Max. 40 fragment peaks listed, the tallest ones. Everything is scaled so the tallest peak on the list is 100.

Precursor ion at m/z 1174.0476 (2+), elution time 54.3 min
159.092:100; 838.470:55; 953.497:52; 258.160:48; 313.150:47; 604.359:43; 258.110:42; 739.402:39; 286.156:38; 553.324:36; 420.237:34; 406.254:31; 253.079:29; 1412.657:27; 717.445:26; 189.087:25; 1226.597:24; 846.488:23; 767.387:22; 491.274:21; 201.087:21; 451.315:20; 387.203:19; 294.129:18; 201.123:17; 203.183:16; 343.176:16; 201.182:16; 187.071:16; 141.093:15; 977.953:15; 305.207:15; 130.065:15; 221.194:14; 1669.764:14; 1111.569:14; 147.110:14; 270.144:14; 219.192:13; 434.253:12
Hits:
- [+304.2054]-TFWVDGTDGEAEGVWVTSS | 0.99
Modified residues: an iTRAQ 8-plex tag on the N-terminus
Molecular formula: C98[13C]7H151N24[15N]O36
Calculated mass: 2346.0959 Da
Mass error: -6.5 ppm
Explained intensity: 42%
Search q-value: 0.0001
Protein match: C-type lectin (C7M84_007127, A0A3R7M7S8)
Position in protein: 117-135
Order not fixed by the main ion series: G6-T7, G9-E10, A11-G13, V14-V16, T17-S19
What each peak is: 294.129 y3, 406.254 b1, 553.324 b2, 739.402 b3, 838.470 b4, 953.497 b5, 1111.569 b7, 1226.597 b8, 1412.657 b10, 1669.764 b13, 343.176 int(GVW), 387.203 int(WVT), 159.092 immonium W

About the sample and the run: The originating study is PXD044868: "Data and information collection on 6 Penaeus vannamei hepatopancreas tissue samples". The sample under study is from Penaeus vannamei. Sample conditions: material: hepatopancreas; treatment: white spot syndrome virus infection; time: 12 h post infection. The digest was prepared with trypsin. The mass spectrometer used for acquisition was Q Exactive HF.